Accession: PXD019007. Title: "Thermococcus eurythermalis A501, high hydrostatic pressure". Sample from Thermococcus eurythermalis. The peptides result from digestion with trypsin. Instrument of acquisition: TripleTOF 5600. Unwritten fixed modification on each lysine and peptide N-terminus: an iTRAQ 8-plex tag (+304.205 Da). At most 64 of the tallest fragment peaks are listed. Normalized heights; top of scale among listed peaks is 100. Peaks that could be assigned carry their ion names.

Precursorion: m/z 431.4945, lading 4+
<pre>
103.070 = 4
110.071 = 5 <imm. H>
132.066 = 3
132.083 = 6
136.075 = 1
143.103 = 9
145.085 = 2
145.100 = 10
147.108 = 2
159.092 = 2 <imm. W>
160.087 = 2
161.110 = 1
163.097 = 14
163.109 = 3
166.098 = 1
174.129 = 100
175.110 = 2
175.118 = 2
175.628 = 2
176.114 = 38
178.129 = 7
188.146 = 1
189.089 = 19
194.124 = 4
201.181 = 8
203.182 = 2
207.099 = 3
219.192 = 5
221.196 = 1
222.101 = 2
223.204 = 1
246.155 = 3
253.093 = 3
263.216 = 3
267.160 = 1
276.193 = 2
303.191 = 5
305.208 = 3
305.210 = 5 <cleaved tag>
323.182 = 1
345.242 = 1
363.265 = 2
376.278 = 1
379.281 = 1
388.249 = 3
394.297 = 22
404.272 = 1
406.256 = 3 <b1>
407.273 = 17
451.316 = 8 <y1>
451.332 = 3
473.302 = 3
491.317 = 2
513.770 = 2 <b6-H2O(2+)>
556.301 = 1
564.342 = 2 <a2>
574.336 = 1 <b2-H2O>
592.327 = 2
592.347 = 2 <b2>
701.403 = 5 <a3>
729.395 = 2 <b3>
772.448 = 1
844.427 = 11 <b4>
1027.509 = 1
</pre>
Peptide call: TWHDLSEVK [fairly confident, 90%]
Chemical formula: C64[13C]14H123N19[15N]2O22 | Calculated monoisotopic mass: 1721.9562 Da | Mass error: -4.2 ppm | Intensity explained: 12% | Cleavages seen: 5 of 8 | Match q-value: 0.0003 | Measured neutral mass: 1721.949 Da | Order not shown by the fragments: L5-V8